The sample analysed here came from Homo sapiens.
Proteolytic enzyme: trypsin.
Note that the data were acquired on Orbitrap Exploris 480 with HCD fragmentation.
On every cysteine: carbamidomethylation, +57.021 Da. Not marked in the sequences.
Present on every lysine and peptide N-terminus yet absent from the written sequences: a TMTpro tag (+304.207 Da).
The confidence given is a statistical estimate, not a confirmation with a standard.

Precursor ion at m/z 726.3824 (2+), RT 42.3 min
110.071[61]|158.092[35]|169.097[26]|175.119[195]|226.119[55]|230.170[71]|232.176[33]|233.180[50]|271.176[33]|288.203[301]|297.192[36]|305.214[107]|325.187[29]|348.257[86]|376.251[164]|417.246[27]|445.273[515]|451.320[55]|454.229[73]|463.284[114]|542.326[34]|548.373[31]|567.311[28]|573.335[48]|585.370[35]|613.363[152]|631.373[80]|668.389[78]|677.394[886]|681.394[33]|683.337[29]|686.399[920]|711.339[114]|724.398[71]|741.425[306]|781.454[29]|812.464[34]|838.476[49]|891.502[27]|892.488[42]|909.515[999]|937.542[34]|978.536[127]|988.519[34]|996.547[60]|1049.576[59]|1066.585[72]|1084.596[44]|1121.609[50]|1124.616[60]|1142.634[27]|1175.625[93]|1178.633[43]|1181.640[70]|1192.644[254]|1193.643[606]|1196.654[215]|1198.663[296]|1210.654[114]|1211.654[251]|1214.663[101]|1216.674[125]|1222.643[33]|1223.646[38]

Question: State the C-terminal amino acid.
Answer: R = arginine.

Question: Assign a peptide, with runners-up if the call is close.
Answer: AS(ph)PAPAGVEIR, probability 99%

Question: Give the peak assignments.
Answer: 158.09 y1-NH3, 169.10 PA internal, 175.12 y1, 226.12 PAG internal, 271.18 y2-NH3, 288.20 y2, 305.21 intact tag, 325.19 PAGV internal, 348.26 a1, 376.25 b1, 417.25 y3, 445.27 b2-H3PO4, 454.23 PAGVE internal, 542.33 b3-H3PO4, 567.31 PAGVEI internal, 573.34 y5, 613.36 b4-H3PO4, 677.39 parent-H3PO4^2+, 711.34 b4, 724.40 y7-NH3, 741.43 y7, 781.45 b6-H3PO4, 812.46 y8, 838.48 b7-H3PO4, 891.50 y9-H2O, 892.49 y9-NH3, 909.52 y9, 937.54 b8-H3PO4, 978.54 y10-H3PO4, 1066.59 b9-H3PO4

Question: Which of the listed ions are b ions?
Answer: b1 and b4.

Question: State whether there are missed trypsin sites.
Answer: None present.

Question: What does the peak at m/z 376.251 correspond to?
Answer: The annotation at m/z 376.251 is b1, which stands for the first residue (A), charge 1+.

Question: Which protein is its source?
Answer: Isoform LCRMP-4 of Dihydropyrimidinase-related protein 3 (DPYSL3, Q14195-2), residues 101 to 111.